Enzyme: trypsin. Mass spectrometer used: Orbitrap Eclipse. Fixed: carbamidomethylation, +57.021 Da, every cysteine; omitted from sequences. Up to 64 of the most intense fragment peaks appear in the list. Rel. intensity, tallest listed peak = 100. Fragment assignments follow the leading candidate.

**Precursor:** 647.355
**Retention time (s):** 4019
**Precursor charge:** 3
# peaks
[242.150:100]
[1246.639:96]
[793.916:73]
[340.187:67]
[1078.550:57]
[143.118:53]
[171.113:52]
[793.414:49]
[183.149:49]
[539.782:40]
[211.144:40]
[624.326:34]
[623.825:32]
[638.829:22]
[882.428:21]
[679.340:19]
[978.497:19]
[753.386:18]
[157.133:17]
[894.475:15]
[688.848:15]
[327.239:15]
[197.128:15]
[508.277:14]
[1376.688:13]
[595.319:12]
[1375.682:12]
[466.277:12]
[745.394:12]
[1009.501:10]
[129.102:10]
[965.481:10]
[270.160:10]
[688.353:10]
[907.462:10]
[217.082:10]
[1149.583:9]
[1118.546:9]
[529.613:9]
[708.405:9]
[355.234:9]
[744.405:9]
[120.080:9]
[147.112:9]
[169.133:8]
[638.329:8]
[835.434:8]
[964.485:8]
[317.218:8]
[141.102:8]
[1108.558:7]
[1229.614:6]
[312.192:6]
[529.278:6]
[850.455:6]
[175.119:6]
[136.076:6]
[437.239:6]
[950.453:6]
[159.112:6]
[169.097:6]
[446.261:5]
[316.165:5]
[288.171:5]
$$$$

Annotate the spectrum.
147.112 (y1 +K) | 466.277 (y3 +YR) | 595.319 (y4 +E) | 753.386 (y6 +SA) | 882.428 (y7 +E) | 1078.550 (y9 +PV) | 539.782 (y9(2+)) | 1149.583 (y10 +A) | 1246.639 (y11 +P) | 623.825 (y11(2+)) | 1375.682 (y12 +E) | 793.414 (y14(2+) +PL) | 171.113 (b2 +AV) | 242.150 (b3 +A) | 355.234 (b4 +I) | 129.102 (y1-18) | 1229.614 (y11-17) | 679.340 (y12-18(2+)) | 143.118 (a2) | 327.239 (a4) | 141.102 (int(PA-28)) | 169.097 (int(PA)) | 169.133 (int(PV-28)) | 183.149 (int(IP-28)) | 197.128 (int(PV)) | 211.144 (int(IP)) | 217.082 (int(ES)) | 340.187 (int(PLE)) | 437.239 (int(PLEP)) | 508.277 (int(PLEPA)) | 136.076 (Imm-Y) | 624.326 (y11(2+) iso1) | 793.916 (y14(2+) iso1) | 1376.688 (y12 iso1)

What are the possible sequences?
{"AVAIPLEPAPVESAEYRK": 0.99}

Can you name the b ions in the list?
b2, b3 and b4.

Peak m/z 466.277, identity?
The peak at m/z 466.277 belongs to y3, i.e. the last 3 residues (YRK), charge 1+.

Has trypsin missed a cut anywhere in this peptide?
1 skipped, after R17.